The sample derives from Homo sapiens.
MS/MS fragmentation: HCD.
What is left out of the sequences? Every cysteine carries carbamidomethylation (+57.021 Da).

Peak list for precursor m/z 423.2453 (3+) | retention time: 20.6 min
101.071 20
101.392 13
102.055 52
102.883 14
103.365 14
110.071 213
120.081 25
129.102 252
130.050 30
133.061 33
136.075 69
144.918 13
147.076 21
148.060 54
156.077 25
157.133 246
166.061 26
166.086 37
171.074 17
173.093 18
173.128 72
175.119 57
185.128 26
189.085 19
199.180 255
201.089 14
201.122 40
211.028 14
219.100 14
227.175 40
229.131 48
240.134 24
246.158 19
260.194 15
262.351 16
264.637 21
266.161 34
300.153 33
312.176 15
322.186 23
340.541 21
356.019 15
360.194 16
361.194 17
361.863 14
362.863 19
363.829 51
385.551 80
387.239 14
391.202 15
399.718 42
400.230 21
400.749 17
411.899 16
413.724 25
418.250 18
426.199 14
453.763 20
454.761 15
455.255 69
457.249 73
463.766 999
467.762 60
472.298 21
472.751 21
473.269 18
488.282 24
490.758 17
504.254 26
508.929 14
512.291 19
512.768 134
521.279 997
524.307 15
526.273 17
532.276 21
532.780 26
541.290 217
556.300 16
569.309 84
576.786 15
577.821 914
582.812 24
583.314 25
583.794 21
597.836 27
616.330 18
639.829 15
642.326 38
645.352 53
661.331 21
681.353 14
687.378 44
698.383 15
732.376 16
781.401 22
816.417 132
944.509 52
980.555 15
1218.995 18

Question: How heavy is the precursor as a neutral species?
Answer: Taking the proton mass 1.00728 off the m/z and then multiplying by 3 gives 1266.714 Da.

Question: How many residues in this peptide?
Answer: A total of 11 residues.

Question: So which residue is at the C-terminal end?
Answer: It is arginine (R).

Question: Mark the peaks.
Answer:
- y1 +R, 175.119
- y2 +A, 246.158
- y3 +N, 360.194
- y4 +P, 457.249
- y4++, 229.131
- y6 +AN, 642.326
- y7++ +R, 399.718
- y8++ +K, 463.766
- y9++ +D, 521.279
- y10++ +L, 577.821
- y10+++, 385.551
- b2 +LL, 227.175
- b8++, 454.761
- y7-NH3, 781.401
- y7-NH3++, 391.202
- y8-NH3++, 455.255
- y9-NH3++, 512.768
- y10-NH3++, 569.309
- a2, 199.180
- int DKR, 400.230

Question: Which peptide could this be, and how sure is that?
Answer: LLDKRANPNAR
Posterior probability: 99%
Close rivals: none